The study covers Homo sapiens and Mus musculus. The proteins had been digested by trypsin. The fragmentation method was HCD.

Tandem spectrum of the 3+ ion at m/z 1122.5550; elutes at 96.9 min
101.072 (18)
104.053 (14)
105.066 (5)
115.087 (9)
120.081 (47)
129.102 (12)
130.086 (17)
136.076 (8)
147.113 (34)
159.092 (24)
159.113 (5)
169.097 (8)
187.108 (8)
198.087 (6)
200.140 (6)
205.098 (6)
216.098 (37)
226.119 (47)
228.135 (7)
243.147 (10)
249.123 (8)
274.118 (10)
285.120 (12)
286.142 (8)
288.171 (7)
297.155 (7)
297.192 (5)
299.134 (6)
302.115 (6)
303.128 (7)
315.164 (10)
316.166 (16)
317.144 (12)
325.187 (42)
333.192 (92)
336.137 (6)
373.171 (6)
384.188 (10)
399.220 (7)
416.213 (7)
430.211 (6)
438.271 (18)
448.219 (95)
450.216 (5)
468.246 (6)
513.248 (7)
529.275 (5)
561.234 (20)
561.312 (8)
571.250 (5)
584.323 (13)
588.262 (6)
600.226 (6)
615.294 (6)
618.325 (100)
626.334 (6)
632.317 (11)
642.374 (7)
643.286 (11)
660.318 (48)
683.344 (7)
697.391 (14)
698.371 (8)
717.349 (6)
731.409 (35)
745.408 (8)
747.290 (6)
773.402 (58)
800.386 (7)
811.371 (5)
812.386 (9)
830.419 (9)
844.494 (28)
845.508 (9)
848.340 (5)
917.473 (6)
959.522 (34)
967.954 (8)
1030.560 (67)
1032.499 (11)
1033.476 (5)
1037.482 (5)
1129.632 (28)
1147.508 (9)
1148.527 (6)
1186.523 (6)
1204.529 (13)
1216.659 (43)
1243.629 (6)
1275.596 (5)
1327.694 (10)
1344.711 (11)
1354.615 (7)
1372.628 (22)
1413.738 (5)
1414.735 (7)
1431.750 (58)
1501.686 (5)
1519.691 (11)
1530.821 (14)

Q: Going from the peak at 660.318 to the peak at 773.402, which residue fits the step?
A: A residue mass of 113.084, that of leucine or isoleucine (L/I), matches the observed gap of 113.084.

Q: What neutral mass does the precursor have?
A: A neutral mass of 3364.643 Da follows from (m/z − 1.00728) × 3.

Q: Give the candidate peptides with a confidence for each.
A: FGMPQVLGSDN[Deamidated]GPAFTSQVSQSVADLLGIDWK
How sure: 95%
Other possibilities: none found

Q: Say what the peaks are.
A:
* 147.113 = y1
* 333.192 = y2
* 448.219 = y3
* 618.325 = y5
* 731.409 = y6
* 844.494 = y7
* 959.522 = y8
* 1030.560 = y9
* 1129.632 = y10
* 1216.659 = y11
* 1344.711 = y12
* 1431.750 = y13
* 1530.821 = y14
* 205.098 = b2
* 336.137 = b3
* 660.318 = b6
* 773.402 = b7
* 830.419 = b8
* 1147.508 = b11
* 1204.529 = b12
* 1372.628 = b14
* 1519.691 = b15
* 129.102 = y1-H2O
* 130.086 = y1-NH3
* 316.166 = y2-NH3
* 430.211 = y3-H2O
* 216.098 = y3-NH3 2+
* 1327.694 = y12-NH3
* 1413.738 = y13-H2O
* 1414.735 = y13-NH3
* 643.286 = b6-NH3
* 1186.523 = b12-H2O
* 1354.615 = b14-H2O
* 1501.686 = b15-H2O
* 745.408 = a7
* 159.113 = internal VS-CO
* 169.097 = internal PA
* 187.108 = internal VS
* 200.140 = internal QV-CO
* 226.119 = internal PQ
* 228.135 = internal QV
* 249.123 = internal FT
* 274.118 = internal DW-CO
* 285.120 = internal SQS-H2O
* 286.142 = internal VAD
* 299.134 = internal TSQ-H2O
* 302.115 = internal DW
* 303.128 = internal SQS
* 317.144 = internal TSQ
* 325.187 = internal PQV
* 373.171 = internal LGSD
* 416.213 = internal TSQV
* 438.271 = internal PQVL
* 101.072 = Imm-Q
* 104.053 = Imm-M
* 120.081 = Imm-F
* 159.092 = Imm-W